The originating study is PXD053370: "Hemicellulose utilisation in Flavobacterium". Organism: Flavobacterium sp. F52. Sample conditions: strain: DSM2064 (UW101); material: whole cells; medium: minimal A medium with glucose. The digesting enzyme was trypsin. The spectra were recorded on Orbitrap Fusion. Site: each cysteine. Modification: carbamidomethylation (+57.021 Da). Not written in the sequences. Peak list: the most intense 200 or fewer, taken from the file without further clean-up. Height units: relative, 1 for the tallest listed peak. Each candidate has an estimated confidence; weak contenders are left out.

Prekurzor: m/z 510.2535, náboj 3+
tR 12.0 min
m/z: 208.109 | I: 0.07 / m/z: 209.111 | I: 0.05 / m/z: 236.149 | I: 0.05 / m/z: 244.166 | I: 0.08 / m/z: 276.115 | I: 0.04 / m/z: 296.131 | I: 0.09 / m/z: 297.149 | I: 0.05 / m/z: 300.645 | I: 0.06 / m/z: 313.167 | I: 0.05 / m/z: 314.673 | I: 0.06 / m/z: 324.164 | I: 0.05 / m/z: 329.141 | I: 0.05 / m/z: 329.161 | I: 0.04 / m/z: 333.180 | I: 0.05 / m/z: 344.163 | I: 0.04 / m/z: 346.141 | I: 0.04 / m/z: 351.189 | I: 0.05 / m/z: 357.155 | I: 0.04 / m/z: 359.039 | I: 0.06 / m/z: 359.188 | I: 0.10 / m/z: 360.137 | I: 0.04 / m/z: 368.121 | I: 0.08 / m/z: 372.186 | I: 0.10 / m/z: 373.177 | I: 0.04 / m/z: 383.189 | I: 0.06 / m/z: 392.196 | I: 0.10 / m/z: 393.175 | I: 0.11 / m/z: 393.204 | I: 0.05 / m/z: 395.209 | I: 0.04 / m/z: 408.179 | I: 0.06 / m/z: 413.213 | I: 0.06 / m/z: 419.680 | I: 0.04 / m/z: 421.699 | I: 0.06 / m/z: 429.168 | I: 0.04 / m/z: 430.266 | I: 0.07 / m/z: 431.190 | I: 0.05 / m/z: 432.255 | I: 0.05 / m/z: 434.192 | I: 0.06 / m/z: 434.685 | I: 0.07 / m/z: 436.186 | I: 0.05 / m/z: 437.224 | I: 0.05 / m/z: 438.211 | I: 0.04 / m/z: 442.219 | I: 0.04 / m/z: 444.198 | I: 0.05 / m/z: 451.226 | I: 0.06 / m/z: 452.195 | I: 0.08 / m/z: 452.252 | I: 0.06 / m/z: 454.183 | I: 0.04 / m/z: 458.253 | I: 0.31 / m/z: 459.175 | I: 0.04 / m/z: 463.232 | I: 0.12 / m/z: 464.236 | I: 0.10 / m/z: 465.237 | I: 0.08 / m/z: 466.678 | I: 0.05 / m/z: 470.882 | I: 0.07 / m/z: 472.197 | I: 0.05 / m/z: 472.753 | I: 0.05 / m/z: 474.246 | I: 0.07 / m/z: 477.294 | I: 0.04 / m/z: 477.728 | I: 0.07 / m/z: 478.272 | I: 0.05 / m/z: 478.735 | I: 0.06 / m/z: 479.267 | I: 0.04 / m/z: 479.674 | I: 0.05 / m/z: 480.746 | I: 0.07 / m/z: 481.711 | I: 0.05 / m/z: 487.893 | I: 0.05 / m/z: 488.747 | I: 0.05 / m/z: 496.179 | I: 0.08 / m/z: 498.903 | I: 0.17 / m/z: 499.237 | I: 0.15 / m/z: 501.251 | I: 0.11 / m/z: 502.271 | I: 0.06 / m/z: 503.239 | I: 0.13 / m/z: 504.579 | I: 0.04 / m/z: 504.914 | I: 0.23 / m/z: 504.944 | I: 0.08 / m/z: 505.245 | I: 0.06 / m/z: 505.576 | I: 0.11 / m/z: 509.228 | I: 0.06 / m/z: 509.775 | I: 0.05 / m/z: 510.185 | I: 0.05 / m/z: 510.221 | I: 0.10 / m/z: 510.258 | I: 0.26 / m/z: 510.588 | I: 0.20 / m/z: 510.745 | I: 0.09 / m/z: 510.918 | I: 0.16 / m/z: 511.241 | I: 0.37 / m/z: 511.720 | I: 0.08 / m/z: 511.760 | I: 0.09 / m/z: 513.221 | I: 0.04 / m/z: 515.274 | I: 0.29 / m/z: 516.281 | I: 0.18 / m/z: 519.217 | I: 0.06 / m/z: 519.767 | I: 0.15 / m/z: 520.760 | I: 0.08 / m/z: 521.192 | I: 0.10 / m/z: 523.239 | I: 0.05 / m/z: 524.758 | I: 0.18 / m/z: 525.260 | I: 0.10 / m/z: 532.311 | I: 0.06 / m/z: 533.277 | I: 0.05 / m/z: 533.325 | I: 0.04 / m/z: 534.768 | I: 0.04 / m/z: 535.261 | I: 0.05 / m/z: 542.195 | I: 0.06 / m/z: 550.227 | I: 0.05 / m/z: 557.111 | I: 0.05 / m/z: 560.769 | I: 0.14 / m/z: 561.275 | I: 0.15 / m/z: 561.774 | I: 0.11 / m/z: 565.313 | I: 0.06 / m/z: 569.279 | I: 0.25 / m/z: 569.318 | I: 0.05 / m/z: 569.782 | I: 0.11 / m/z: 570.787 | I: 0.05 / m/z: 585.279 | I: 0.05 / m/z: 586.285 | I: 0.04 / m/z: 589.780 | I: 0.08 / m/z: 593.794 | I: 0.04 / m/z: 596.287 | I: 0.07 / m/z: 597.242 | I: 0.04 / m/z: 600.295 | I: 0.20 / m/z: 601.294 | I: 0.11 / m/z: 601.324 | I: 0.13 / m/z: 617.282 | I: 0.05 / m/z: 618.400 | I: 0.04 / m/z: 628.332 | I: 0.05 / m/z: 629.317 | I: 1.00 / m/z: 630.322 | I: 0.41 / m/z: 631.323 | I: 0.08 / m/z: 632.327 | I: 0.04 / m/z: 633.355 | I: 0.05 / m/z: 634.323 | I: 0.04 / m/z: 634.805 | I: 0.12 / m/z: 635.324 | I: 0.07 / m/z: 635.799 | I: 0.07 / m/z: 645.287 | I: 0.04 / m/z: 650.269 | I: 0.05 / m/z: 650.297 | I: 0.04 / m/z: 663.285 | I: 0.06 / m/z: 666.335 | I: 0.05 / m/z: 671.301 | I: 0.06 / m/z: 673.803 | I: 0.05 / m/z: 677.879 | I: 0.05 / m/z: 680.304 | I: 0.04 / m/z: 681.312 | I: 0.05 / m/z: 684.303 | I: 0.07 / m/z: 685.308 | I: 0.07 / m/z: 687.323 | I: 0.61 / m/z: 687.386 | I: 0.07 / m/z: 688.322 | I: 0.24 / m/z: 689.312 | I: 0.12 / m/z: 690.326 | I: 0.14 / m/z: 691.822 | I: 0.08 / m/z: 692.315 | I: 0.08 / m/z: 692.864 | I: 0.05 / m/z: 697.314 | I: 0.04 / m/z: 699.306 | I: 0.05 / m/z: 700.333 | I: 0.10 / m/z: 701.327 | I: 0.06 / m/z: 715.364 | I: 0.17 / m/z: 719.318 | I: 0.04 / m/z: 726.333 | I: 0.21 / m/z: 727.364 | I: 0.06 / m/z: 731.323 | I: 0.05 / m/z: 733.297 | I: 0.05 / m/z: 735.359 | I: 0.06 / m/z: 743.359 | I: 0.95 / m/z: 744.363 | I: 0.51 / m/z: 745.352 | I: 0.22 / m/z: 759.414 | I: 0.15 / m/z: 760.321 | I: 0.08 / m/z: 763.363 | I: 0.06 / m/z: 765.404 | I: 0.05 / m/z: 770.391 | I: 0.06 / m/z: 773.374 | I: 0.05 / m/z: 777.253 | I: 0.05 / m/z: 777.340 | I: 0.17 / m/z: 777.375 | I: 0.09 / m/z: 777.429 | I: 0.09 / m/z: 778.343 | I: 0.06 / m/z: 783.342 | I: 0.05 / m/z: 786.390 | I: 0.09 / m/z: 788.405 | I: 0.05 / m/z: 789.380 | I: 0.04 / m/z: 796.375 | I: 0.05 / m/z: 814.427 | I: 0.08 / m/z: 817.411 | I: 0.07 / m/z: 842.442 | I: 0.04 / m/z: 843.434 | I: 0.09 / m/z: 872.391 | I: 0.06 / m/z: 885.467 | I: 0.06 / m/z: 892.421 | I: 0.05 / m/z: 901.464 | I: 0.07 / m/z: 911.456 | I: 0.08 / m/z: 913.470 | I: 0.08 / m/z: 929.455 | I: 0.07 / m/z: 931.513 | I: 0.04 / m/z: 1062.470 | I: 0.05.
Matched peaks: 392.196 y3, 463.232 y4, 600.295 y5, 300.645 y5++, 687.323 y6, 344.163 y6++, 786.390 y7, 359.188 b3, 458.253 b4, 515.274 b5, 629.317 b6, 743.359 b7, 372.186 b7++, 929.455 b9, 569.279 b11++, 634.805 b12++, 691.822 b13++, 726.333 b7-NH3, 911.456 b9-H2O, 524.758 b10-H2O++, 560.769 b11-NH3++, 601.324 a6, 715.364 a7, 901.464 a9, 504.579 precursor-NH3+++, 324.164 int VSH, 438.211 int NVSH, 454.183 int HAMN, 516.281 b5 isotope, 525.260 b10-H2O++ isotope, 561.275 b11-NH3++ isotope, 561.774 b11-NH3++ 2nd isotope, 569.782 b11++ isotope, 601.294 y5 isotope, 630.322 b6 isotope, 631.323 b6 2nd isotope, 632.327 b6 3rd isotope, 688.322 y6 isotope, 744.363 b7 isotope
Peptide matches:
1. RAMVGNNVSHAMNK, 0.99
Mods: none
Molecular formula: C61H105N23O19S2
Precursor mass error: -0.8 ppm
Intensity explained: 41%
Backbone bonds with an ion: 11 of 13
Neutral mass: 1527.739 Da